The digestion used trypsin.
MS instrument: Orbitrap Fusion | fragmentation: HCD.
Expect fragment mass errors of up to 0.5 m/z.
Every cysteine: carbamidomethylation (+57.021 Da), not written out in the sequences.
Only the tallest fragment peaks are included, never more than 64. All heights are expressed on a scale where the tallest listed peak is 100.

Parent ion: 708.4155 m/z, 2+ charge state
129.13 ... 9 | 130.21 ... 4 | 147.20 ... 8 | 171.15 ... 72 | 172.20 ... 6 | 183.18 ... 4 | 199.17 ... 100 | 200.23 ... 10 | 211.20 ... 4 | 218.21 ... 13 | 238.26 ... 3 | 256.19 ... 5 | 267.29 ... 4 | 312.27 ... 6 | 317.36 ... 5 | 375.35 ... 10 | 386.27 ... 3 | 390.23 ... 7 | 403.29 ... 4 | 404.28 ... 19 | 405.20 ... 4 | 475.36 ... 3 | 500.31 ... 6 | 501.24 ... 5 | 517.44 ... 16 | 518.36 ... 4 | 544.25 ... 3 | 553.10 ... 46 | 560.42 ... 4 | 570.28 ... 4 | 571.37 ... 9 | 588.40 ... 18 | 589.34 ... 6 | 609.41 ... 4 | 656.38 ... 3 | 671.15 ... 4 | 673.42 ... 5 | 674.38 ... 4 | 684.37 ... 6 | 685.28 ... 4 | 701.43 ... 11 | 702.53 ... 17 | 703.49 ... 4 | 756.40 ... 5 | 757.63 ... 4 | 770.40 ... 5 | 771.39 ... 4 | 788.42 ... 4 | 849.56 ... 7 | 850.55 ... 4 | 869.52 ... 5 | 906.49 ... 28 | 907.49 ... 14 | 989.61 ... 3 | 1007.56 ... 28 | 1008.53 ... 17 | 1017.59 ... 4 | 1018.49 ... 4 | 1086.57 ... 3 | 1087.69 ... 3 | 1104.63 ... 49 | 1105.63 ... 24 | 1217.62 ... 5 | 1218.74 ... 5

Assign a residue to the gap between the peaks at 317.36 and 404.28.
The gap comes to 86.92. The residue that fits is serine (S), residue mass 87.03.

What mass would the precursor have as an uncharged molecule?
1414.816 Da = 2 × (m/z − 1.00728).

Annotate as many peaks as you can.
y1 +K	147.20
y2 +A	218.21
y3 +V	317.36
y4 +S	404.28
y5 +I	517.44
y6 +A	588.40
y7 +N	702.53
y8 +F	849.56
y9 +G	906.49
y10 +T	1007.56
y11 +P	1104.63
y11²⁺	553.10
y12 +L	1217.62
y12²⁺	609.41
b2 +VV	199.17
b3 +L	312.27
y1-H2O	129.13
y4-H2O	386.27
y5-NH3	500.31
y6-NH3	571.37
y7-H2O	684.37
y10-H2O	989.61
y11-H2O	1086.57
a2	171.15
y4+i	405.20
y5+i	518.36
y6+i	589.34
y7+i	703.49
y8+i	850.55
y9+i	907.49
y10+i	1008.53
y11+i	1105.63
y12+i	1218.74

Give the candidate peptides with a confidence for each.
1. VVLPTGFNAISVAK: 99%

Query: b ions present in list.
b2 and b3.

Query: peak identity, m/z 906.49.
At m/z 906.49 the ion is y9, which denotes the last 9 residues (GFNAISVAK), charge 1+.

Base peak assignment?
The signal at m/z 199.17 corresponds to b2, namely the first 2 residues (VV), charge 1+.

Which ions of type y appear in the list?
y1, y2, y3, y4, y5, y6, y7, y8, y9, y10, y11 and y12.